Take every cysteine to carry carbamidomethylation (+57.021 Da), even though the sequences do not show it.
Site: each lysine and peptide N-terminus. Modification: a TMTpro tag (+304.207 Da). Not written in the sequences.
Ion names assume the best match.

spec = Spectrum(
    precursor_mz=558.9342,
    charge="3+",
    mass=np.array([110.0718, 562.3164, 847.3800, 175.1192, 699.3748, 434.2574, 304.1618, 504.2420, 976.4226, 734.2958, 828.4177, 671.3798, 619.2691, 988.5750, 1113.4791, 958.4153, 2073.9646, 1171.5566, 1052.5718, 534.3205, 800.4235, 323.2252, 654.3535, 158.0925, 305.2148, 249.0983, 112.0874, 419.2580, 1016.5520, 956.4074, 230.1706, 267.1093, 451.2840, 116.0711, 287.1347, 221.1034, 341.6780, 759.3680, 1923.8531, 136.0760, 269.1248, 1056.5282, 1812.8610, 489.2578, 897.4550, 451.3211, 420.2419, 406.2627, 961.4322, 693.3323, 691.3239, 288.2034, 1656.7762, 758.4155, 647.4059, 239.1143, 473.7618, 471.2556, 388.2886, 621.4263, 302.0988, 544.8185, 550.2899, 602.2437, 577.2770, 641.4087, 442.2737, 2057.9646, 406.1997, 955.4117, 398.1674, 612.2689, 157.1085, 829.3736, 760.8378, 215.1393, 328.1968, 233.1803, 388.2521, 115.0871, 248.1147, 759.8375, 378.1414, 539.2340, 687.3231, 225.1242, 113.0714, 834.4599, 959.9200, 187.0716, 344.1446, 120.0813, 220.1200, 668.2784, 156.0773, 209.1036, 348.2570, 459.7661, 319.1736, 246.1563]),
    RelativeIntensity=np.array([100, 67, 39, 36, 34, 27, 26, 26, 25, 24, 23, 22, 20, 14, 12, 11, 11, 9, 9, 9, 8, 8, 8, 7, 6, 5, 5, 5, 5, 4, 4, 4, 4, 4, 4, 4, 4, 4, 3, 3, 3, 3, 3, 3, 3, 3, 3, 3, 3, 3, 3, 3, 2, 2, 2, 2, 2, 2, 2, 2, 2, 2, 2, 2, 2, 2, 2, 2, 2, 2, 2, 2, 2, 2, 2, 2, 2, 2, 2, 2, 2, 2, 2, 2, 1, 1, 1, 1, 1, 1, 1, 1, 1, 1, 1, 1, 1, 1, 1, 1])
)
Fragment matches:
  175.1192 y1
  304.1618 y2
  504.2420 y4
  619.2691 y5
  734.2958 y6
  847.3800 y7
  976.4226 y8
  1113.4791 y9
  434.2574 b1
  562.3164 b2
  699.3748 b3
  828.4177 b4
  471.2556 b5²⁺
  1056.5282 b6
  1171.5566 b7
  157.1085 y1-H2O
  158.0925 y1-NH3
  287.1347 y2-NH3
  602.2437 y5-NH3
  829.3736 y7-H2O
  958.4153 y8-H2O
  612.2689 y10-H2O²⁺
  341.6780 b3-NH3²⁺
  406.1997 b4-NH3²⁺
  577.2770 b7-H2O²⁺
  406.2627 a1
  534.3205 a2
  671.3798 a3
  800.4235 a4
  187.0716 int DA
  239.1143 int HE-CO
  249.0983 int HE-H2O
  267.1093 int HE
  302.0988 int DDA
  344.1446 int LDD
  110.0718 imm. H
  112.0874 imm. R-NH3
  305.2148 tag ion
Best hit: Q[+0.9840]QHELDDAEER
Certainty: 98%
Chemical formula: C62[13C]7H108N18[15N]2O28; Monoisotopic mass: 1673.7817 Da; Mass error: -0.6 ppm; Share of listed intensity explained: 76%; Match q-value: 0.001; Protein: Myosin heavy chain, cardiac muscle isoform isoform X3 (LOC103050634, A0A9F2QWV4); Protein positions: 1989-1999; Taxon: Python bivittatus; Observed mass: 1673.781 Da; Residues the ladder does not order: A8-E9

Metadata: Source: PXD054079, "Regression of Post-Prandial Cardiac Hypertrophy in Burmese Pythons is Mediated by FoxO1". Species of origin: Python bivittatus. The sample: material: heart ventricle tissue; mixed: pooled feeding timepoints (TMT multiplex). The peptides result from digestion with trypsin. The mass spectrometer was Q Exactive HF-X. The peak lists were processed by MaxQuant, which moves fragments of known charge to their 1+ m/z.